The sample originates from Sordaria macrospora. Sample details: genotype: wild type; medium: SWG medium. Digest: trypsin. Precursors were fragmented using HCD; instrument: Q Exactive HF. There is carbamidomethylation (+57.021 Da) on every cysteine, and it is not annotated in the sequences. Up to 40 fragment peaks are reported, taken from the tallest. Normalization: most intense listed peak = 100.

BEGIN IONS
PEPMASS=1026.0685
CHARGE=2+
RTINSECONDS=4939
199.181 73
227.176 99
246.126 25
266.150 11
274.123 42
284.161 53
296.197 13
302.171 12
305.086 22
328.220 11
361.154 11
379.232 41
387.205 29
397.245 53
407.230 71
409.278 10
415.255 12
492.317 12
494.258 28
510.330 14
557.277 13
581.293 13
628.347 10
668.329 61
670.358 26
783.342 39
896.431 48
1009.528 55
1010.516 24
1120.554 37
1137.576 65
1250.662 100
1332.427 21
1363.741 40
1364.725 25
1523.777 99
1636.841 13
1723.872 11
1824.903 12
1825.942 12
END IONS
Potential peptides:
  LLTSICILQLLDSSSPYK (0.99)
Modifications: only the fixed ones | Molecular formula: C92H155N21O29S | Precursor error: +9.9 ppm | Cleavages seen: 14 of 17 | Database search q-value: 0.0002 | Source protein: Beta-lactamase-related domain-containing protein (SMACR_00017, A0A8S8ZJY4) | Location: 165-182 | Organism: Sordaria macrospora | Neutral mass: 2050.122 Da | Order not fixed by the main ion series: P16-K18
Ion assignments: 199.181 (a2), 227.176 (b2), 246.126 (internal IC-CO), 274.123 (internal IC), 284.161 (internal LTS-H2O), 302.171 (internal LTS), 328.220 (b3), 361.154 (internal SIC), 387.205 (internal ICI), 397.245 (b4-H2O), 407.230 (y3), 415.255 (b4), 494.258 (y4), 510.330 (b5-H2O), 581.293 (y5), 668.329 (y6), 670.358 (b6-H2O), 783.342 (y7), 896.431 (y8), 1009.528 (y9), 1120.554 (y10-NH3), 1137.576 (y10), 1250.662 (y11), 1363.741 (y12), 1523.777 (y13), 1636.841 (y14), 1723.872 (y15)